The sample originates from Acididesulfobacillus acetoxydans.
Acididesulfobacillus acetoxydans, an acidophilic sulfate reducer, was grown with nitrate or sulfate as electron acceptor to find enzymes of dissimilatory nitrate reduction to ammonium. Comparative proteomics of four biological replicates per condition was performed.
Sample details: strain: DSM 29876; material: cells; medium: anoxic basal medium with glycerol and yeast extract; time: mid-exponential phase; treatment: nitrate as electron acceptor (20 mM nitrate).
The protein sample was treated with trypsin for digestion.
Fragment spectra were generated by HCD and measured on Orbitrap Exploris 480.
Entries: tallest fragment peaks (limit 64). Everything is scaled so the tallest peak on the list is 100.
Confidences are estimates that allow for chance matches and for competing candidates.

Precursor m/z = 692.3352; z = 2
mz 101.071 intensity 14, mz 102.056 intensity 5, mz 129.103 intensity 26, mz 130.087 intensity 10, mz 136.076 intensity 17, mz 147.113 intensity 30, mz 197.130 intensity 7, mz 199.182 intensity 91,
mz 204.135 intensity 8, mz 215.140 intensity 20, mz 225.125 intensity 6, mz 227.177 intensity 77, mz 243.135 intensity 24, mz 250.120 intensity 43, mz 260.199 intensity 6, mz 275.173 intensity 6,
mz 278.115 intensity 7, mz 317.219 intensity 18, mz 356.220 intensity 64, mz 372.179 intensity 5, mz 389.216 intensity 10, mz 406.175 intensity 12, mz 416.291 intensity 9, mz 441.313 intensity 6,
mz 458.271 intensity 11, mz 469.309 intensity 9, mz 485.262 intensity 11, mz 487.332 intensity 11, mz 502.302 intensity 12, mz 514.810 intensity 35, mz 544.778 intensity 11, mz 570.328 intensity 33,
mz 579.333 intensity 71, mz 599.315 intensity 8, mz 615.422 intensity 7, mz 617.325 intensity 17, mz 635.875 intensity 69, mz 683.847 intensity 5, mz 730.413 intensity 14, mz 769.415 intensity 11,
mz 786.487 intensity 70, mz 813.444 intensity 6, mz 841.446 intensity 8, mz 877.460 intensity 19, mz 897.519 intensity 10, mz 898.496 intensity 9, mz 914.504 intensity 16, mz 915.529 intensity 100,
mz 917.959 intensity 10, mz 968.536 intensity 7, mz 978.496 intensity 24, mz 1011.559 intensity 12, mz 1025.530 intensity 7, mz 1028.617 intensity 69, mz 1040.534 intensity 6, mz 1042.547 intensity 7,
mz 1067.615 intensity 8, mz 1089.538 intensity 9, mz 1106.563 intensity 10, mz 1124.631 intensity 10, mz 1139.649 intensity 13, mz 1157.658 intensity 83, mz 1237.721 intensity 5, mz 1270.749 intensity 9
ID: NYQTM[Oxidation]LDLNAGK (very high)
Formula: C58H94N16O21S; Calculated monoisotopic mass: 1382.6500 Da; Mass error: +4.2 ppm; Intensity explained: 22%; Bond coverage: 9 of 11; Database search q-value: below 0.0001; Species: Acididesulfobacillus acetoxydans; Neutral mass: 1382.656 Da
Fragment ions: [(250.120, "a2"), (147.113, "y1"), (129.103, "y1-H2O"), (978.496, "y9"), (617.325, "y6"), (136.076, "immonium Y"), (914.504, "y9-CH4SO"), (730.413, "y7"), (101.071, "immonium Q"), (406.175, "b3"), (502.302, "y5"), (544.778, "y10-H2O 2+"), (130.087, "y1-NH3"), (1106.563, "y10"), (389.216, "y4"), (1089.538, "y10-NH3"), (599.315, "y6-H2O"), (204.135, "y2"), (278.115, "b2"), (275.173, "y3")]
Likely also present: ILEIEGNKAVGIK (2+, m/z 692.42): b2 227.177, y2 260.199, y3 317.219, b3 356.220, y4 416.291, y6 615.422, b7 769.415, y8 786.487, y9 915.529, y10 1028.617, b10 1067.615, b11 1124.631, y11 1157.658, b12 1237.721, y12 1270.749